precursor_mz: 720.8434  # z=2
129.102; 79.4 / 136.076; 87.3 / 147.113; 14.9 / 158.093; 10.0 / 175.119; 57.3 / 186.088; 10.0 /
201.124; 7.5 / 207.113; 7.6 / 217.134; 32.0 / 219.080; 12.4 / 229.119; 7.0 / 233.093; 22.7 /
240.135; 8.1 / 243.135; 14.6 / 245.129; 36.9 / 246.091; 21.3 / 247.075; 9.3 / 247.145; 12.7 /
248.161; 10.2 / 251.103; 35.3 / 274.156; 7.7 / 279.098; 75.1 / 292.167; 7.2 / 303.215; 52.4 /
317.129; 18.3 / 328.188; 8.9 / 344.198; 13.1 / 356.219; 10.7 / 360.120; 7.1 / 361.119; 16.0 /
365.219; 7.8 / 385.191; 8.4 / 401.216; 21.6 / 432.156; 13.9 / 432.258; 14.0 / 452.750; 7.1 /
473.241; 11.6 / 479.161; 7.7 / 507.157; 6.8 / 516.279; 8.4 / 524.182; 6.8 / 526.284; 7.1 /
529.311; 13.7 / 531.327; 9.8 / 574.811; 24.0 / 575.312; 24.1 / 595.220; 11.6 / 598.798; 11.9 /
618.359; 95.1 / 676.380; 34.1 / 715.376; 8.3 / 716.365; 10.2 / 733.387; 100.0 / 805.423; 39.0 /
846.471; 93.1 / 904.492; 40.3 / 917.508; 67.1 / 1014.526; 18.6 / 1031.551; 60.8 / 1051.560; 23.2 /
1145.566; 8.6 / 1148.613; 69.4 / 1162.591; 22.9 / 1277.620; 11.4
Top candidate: YDMNALDSVEKR, probability 99%
PTMs: none | Molecular formula: C60H97N17O22S | Calculated mass: 1439.6715 Da | Cleavages seen: 11 of 11 | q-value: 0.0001 | From protein: Outer membrane autotransporter barrel domain protein (HMPREF0397_0489, D5RBA4) | Location: 3437-3448 | Organism: Fusobacterium nucleatum | Precursor neutral mass: 1439.672 Da
Annotation: imm. Y at 136.076, y1-17 at 158.093, y1 at 175.119, int. NA at 186.088, int. LD-28 at 201.124, int. DM-28 at 219.080, int. LD at 229.119, int. MN at 246.091, int. DM at 247.075, a2 at 251.103, b2 at 279.098, y2 at 303.215, int. MNA at 317.129, int. DMN at 361.119, int. DMNA at 432.156, y3 at 432.258, b4-17 at 507.157, y9(2+) at 516.279, b4 at 524.182, y4 at 531.327, b5 at 595.220, y5 at 618.359, y6-18 at 715.376, y6-17 at 716.365, y6 at 733.387, y7 at 846.471, y8 at 917.508, y9-17 at 1014.526, y9 at 1031.551, y10-17 at 1145.566, y10 at 1162.591, y11 at 1277.620

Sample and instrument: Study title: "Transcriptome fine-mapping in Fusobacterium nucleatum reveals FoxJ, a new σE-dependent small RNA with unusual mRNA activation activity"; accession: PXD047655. Taxonomy: Fusobacterium nucleatum subsp. nucleatum ATCC 23726. Experimental condition: strain: ATCC 23726; material: cells; genome: NZ_CP028109.1. Enzyme: trypsin. Instrument and fragmentation method: Orbitrap Fusion, HCD.